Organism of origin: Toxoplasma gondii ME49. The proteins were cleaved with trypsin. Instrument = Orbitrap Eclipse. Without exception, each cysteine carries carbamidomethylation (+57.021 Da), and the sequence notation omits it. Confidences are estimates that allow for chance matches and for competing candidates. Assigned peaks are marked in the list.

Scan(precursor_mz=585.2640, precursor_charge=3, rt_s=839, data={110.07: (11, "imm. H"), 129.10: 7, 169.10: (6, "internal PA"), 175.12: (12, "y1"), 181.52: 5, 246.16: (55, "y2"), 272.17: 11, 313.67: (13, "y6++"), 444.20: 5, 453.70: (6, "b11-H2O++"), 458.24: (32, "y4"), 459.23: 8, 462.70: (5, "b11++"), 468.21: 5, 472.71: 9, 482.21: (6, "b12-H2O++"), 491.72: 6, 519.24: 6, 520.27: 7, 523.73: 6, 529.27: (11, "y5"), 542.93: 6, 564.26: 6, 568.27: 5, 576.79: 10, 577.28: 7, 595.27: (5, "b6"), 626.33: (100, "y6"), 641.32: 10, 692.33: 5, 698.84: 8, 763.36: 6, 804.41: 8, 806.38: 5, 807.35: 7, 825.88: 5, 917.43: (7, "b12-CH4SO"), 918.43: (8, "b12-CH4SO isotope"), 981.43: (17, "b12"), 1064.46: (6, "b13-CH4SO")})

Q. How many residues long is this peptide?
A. 19 residues.

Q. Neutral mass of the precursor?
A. (m/z − 1.00728) × 3 = 1752.770 Da.

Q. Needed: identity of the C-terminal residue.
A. R = arginine.

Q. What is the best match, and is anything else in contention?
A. GPM[Oxidation]GHVGGGTGGM[Oxidation]PAPDAR (confidence 0.99)

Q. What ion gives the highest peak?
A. The signal at m/z 626.33 is annotated y6: the last 6 residues (PAPDAR), charge 1+.

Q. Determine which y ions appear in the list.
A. y1, y2, y4, y5 and y6.

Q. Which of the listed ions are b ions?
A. b6, b11 and b12.